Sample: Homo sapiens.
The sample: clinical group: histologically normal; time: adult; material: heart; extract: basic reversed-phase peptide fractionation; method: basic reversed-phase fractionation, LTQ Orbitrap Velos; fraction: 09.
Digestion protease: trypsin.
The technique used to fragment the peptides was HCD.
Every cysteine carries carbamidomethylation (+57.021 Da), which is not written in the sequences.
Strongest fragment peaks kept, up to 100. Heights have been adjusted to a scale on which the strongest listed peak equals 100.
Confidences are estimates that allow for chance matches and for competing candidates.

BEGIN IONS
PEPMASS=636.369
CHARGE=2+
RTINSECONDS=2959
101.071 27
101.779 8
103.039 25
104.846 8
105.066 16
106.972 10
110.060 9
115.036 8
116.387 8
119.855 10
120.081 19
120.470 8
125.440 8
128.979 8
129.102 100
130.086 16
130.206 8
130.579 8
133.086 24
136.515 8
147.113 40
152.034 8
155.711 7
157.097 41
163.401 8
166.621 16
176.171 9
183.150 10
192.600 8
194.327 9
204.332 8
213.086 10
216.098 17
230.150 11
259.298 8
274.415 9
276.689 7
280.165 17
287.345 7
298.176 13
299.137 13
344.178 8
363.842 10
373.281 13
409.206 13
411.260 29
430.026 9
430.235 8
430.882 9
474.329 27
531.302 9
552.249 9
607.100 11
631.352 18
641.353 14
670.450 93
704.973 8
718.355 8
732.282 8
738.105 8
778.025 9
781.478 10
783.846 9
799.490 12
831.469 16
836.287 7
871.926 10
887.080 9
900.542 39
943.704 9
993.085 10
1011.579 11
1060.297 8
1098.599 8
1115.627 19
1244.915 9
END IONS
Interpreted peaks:
m/z 147.113: y1
m/z 373.281: y3
m/z 474.329: y4
m/z 670.450: y6
m/z 799.490: y7
m/z 900.542: y8
m/z 1115.627: y10
m/z 157.097: b1
m/z 130.086: y1-NH3
m/z 781.478: y7-H2O
m/z 1011.579: y9-NH3
m/z 1098.599: y10-NH3
m/z 129.102: a1
m/z 280.165: int(PVT-H2O)
m/z 298.176: int(PVT)
m/z 411.260: int(PVTL)
m/z 101.071: immonium Q
Shortlist: {"(+43.01)-LSQTEPVTLIK": 0.99}
Formula: C56H98N14O19; Calculated monoisotopic mass: 1270.7133 Da; Share of listed intensity explained: 46%; Source protein: Titin (TTN, Q8WZ42); Position in protein: 9577-9587; Protein's organism: Homo sapiens; Order not shown by the fragments: S2-Q3, P6-V7